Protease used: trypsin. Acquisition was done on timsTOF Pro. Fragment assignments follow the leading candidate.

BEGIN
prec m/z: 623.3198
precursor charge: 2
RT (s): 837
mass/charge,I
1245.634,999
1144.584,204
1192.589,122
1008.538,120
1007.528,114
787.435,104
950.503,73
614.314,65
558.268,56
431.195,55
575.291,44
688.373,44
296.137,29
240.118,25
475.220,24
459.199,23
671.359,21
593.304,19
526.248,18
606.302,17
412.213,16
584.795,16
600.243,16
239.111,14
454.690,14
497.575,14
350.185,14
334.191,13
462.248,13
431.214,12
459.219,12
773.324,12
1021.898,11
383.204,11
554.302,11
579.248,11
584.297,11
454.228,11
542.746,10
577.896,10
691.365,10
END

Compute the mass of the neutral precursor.
That works out to 1244.625 Da: (m/z − 1.00728) × 2.

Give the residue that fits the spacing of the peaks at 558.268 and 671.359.
Subtraction gives 113.091, which matches the residue mass of leucine or isoleucine (L/I) (113.084).

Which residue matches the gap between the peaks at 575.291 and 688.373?
Gap of 113.082 observed, consistent with residue mass 113.084 for leucine or isoleucine (L/I).

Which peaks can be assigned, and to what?
b(2) (239.111) | b(3) (296.137) | b(4) (459.199) | b(5) (558.268) | y(5) (575.291) | prec-H2O 2+ (614.314) | b(6) (671.359) | y(6) (688.373) | y(7) (787.435) | y(8) (950.503) | y(9) (1007.528) | y(9) 13C (1008.538) | y(10) (1144.584) | prec (1245.634)

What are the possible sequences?
THGYVINQSAR (0.99)

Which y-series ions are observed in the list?
y5, y6, y7, y8, y9 and y10.